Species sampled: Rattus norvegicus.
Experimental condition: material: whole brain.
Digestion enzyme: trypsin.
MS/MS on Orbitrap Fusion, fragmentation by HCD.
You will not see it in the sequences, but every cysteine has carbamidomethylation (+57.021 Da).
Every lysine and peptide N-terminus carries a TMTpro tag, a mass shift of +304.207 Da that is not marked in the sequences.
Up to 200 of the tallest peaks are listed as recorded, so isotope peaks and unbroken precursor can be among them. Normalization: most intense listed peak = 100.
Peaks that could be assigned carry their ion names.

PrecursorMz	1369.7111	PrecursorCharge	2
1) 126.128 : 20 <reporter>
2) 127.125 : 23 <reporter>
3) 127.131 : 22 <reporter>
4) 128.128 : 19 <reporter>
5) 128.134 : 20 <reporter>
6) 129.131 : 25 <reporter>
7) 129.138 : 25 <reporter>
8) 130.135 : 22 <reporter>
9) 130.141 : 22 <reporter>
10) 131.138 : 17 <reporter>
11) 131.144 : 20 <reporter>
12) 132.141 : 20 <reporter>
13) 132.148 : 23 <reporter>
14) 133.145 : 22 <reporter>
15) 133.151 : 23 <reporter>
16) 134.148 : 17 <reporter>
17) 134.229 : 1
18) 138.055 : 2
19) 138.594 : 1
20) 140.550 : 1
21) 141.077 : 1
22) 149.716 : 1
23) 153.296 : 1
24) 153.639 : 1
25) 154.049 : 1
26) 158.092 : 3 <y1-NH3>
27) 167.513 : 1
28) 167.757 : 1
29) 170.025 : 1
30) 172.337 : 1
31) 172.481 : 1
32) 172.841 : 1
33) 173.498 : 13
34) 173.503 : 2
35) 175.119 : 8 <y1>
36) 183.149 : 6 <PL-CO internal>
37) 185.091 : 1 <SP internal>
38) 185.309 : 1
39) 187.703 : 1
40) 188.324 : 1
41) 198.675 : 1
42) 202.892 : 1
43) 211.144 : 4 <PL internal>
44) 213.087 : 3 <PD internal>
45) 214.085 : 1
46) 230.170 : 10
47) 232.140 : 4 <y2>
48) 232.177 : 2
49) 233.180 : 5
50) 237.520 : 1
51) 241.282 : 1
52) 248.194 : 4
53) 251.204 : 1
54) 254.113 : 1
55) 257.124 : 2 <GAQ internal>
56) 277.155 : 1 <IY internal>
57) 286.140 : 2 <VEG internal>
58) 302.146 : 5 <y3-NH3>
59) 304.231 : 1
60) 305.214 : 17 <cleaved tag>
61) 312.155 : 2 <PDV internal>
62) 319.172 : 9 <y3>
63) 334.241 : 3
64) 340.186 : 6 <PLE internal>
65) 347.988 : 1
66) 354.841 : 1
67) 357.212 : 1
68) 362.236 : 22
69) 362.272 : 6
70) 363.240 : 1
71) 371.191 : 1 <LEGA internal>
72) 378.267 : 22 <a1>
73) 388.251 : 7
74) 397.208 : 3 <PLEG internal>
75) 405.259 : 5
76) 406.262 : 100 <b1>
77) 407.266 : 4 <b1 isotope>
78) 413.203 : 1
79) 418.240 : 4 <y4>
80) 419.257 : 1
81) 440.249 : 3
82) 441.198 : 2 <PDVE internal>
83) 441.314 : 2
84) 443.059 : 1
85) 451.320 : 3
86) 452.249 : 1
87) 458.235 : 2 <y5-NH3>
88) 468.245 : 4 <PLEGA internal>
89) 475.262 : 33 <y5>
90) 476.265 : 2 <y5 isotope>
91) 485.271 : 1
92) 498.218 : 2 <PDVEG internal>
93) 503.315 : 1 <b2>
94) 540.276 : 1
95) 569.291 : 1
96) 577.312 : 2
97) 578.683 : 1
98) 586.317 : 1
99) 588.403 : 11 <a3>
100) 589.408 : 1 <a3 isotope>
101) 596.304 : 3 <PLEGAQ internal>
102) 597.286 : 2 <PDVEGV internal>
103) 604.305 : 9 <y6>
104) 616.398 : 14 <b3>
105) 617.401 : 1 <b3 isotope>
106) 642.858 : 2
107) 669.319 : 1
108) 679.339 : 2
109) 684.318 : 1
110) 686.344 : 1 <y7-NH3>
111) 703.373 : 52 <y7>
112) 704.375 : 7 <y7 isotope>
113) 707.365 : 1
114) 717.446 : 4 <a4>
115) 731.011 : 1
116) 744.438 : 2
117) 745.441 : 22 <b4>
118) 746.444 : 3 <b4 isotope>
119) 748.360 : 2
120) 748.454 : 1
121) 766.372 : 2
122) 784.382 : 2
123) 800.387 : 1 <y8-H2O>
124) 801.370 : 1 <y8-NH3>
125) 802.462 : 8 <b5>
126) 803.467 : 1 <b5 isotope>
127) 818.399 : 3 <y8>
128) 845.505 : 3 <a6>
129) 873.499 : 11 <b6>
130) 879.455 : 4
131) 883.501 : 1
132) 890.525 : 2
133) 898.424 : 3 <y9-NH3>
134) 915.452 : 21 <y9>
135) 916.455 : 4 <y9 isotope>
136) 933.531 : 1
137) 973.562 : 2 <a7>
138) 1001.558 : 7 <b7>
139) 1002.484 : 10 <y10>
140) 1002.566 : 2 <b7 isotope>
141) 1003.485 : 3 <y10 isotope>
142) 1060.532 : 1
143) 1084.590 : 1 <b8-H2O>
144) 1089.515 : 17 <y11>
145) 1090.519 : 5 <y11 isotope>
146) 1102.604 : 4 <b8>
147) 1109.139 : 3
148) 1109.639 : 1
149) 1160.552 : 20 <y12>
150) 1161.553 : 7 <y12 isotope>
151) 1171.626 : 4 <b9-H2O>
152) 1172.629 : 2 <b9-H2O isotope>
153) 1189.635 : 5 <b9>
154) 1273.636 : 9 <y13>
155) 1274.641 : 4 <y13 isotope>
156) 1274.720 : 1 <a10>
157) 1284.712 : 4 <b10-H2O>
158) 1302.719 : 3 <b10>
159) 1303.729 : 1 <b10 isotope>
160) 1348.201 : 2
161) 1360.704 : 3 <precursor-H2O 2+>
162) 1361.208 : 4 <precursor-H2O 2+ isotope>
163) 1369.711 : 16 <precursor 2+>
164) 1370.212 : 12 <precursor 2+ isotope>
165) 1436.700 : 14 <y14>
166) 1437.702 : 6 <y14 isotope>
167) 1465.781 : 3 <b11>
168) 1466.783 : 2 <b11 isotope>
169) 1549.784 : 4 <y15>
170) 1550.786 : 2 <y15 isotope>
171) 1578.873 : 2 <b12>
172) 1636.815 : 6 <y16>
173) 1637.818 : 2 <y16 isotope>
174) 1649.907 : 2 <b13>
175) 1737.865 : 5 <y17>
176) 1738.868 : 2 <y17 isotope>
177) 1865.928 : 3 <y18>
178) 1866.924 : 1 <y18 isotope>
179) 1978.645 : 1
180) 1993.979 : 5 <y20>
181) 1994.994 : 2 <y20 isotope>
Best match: TPLEGAQTSIYLASSPDVEGVSGR
How sure: firm
Runners-up: none
Molecular formula: C112[13C]7H193N29[15N]2O42; Share of listed intensity explained: 86%; Protein match: Retinol dehydrogenase 14 (Rdh14, A6HAN7); Protein positions: 276-299; Organism: Rattus norvegicus; Order taken from the database: none